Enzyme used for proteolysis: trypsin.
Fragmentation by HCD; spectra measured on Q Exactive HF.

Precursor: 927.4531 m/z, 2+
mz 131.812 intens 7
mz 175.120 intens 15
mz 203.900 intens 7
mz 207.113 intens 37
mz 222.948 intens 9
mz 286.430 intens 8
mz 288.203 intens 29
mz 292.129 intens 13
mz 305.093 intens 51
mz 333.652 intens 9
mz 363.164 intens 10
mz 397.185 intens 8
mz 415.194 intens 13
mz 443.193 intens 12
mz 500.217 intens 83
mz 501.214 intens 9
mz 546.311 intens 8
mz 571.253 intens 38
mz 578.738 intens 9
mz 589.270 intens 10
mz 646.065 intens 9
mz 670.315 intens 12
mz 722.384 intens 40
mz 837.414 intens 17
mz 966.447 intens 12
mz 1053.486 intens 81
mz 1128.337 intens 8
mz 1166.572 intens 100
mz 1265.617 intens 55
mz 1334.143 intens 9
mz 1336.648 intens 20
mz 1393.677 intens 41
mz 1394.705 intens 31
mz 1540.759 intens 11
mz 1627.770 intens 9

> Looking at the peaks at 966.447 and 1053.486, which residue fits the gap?
With a residue mass of 87.032, serine (S) matches the gap of 87.039.

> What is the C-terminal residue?
R = arginine.

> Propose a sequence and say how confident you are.
1) EPSFGAVLSEDFGTEIR, 0.99

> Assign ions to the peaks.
{"175.120": "y(1) +R", "288.203": "y(2) +I", "722.384": "y(6)", "837.414": "y(7) +D", "966.447": "y(8) +E", "1053.486": "y(9) +S", "1166.572": "y(10) +L", "1265.617": "y(11) +V", "1336.648": "y(12) +A", "1393.677": "y(13) +G", "1540.759": "y(14) +F", "1627.770": "y(15) +S", "589.270": "b(6)", "443.193": "b(4)-H2O", "500.217": "b(5)-H2O", "571.253": "b(6)-H2O", "670.315": "b(7)-H2O", "292.129": "internal SFG", "363.164": "internal SFGA"}

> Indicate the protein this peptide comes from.
Sulfite reductase [NADPH] subunit beta (SMACR_07163, A0A8S8ZTY8), residues 761 to 777.

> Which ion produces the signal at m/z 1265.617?
m/z 1265.617 is labelled y(11), which refers to the last 11 residues (VLSEDFGTEIR), charge 1+.

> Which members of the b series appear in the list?
b6.